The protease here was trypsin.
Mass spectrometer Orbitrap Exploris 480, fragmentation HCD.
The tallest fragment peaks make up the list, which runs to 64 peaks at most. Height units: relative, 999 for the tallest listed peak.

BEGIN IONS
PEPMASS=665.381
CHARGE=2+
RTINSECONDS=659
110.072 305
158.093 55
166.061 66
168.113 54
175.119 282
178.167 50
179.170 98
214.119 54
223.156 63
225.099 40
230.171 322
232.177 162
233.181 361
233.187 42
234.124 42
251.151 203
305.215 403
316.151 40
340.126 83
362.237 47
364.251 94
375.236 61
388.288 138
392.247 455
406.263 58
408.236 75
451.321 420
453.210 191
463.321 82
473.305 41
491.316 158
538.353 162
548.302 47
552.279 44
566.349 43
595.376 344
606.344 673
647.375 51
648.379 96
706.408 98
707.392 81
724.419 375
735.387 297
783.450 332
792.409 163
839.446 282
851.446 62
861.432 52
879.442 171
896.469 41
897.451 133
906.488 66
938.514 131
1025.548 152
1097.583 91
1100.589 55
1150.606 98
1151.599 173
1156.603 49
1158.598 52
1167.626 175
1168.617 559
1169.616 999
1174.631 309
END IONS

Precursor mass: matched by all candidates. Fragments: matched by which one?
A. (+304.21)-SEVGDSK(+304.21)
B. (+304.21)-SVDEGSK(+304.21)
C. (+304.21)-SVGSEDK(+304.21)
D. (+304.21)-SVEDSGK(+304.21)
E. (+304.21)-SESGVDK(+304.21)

B, peptide (+304.21)-SVDEGSK(+304.21).

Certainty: confident
Labelled peaks:
451.321: y1
538.353: y2
595.376: y3
724.419: y4
839.446: y5
938.514: y6
392.247: b1
491.316: b2
606.344: b3
735.387: b4
792.409: b5
879.442: b6
706.408: y4-H2O
707.392: y4-NH3
473.305: b2-H2O
861.432: b6-H2O
364.251: a1
463.321: a2
851.446: a6
305.215: intact tag